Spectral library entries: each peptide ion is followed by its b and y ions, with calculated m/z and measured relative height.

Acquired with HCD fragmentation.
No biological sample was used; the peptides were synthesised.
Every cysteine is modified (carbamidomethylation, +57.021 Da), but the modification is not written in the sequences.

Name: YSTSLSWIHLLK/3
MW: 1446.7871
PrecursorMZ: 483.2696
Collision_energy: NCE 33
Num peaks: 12
147.113 40 y1+
251.103 23 b2+
260.197 22 y2+
373.281 31 y3+
448.771 18 y7++
505.313 19 y8++
510.340 78 y4+
623.424 50 y5+
809.503 37 y6+
896.535 100 y7+
1009.619 9 y8+
1096.651 33 y9+

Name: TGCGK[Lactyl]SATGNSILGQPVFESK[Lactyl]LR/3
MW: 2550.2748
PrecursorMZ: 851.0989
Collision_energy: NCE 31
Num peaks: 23
175.119 7 y1+
288.203 2 y2+
376.129 1 b4+
426.235 1 y6++
475.769 1 y7++
488.319 1 y3+
524.295 7 y8++
575.351 5 y4+
576.245 1 b5+
616.835 1 y10++
704.394 3 y5+
773.435 1 y13++
851.462 100 y6+
892.383 3 b9+
950.531 3 y7+
988.526 1 y18++
988.973 1 b19++
1047.583 22 y8+
1175.642 1 y9+
1197.110 1 y21++
1232.663 3 y10+
1345.747 1 y11+
1376.647 1 b14+

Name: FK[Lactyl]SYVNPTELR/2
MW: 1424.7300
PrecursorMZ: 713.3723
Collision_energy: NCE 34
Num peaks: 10
175.119 81 y1+
288.203 14 y2+
348.192 21 b2+
435.224 11 b3+
615.346 22 y5+
729.389 27 y6+
828.457 23 y7+
991.521 21 y8+
1009.499 5 b8+
1078.553 100 y9+

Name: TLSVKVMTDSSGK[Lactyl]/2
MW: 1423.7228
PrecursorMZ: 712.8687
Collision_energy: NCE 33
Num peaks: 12
215.139 16 b2+
219.134 19 y1+
276.155 25 y2+
302.171 18 b3+
401.239 41 b4+
488.263 12 b9++
529.334 15 b5+
531.779 33 b10++
575.295 29 b11++
628.403 13 b6+
1062.550 74 b10+
1149.582 100 b11+

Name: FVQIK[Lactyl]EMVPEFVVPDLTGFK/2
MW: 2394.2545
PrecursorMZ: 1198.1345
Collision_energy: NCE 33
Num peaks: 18
147.113 3 y1+
247.144 12 b2+
294.181 3 y2+
351.203 10 y3+
375.203 38 b3+
452.250 12 y4+
488.287 7 b4+
565.334 13 y5+
688.403 4 b5+
777.414 100 y7+
817.445 13 b6+
876.483 17 y8+
948.486 7 b7+
975.551 5 y9+
1122.619 8 y10+
1348.715 74 y12+
1447.783 10 y13+
1707.866 4 y15+

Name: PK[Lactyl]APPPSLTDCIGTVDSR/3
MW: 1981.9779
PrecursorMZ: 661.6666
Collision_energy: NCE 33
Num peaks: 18
175.119 63 y1+
262.151 59 y2+
282.163 4 b5++
298.176 9 b2+
330.689 5 b6++
369.213 20 b3+
374.203 5 y7++
374.205 5 b7++
377.178 7 y3+
466.266 13 b4+
481.271 6 b9++
563.319 6 b5+
577.294 8 y5+
634.315 100 y6+
747.400 55 y7+
747.404 55 b7+
860.488 17 b8+
1420.674 6 y13+

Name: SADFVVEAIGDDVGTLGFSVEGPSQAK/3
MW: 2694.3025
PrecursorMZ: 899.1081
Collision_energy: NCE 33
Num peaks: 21
147.113 22 y1+
159.076 12 b2+
218.150 28 y2+
274.103 45 b3+
346.208 10 y3+
421.172 42 b4+
520.240 41 b5+
530.293 39 y5+
587.315 88 y6+
619.309 21 b6+
716.357 71 y7+
748.351 16 b7+
815.426 26 y8+
819.388 19 b8+
902.458 73 y9+
932.472 11 b9+
1049.526 35 y10+
1106.548 100 y11+
1219.632 14 y12+
1320.679 11 y13+
1377.701 27 y14+

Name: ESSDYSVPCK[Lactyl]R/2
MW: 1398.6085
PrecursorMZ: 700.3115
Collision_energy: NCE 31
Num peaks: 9
175.119 100 y1+
217.082 37 b2+
304.114 10 b3+
375.235 17 y2+
419.141 70 b4+
582.204 24 b5+
865.357 15 b8+
1096.509 4 y8+
1183.541 1 y9+

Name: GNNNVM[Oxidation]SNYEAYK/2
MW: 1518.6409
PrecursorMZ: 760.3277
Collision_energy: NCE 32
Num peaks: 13
147.113 100 y1+
172.072 67 b2+
286.115 36 b3+
310.176 54 y2+
381.213 77 y3+
400.158 29 b4+
499.226 17 b5+
510.256 44 y4+
673.319 27 y5+
787.362 16 y6+
874.394 94 y7+
1021.430 84 y8+
1120.498 26 y9+

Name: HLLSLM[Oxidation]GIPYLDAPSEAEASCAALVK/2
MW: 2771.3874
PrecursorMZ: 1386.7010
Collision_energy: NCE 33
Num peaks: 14
147.113 27 y1+
246.181 9 y2+
251.150 100 b2+
359.265 15 y3+
364.234 38 b3+
430.302 13 y4+
451.266 29 b4+
501.340 7 y5+
564.350 18 b5+
711.386 20 b6+
768.407 33 b7+
769.408 34 b14++
881.491 72 b8+
1440.755 12 b13+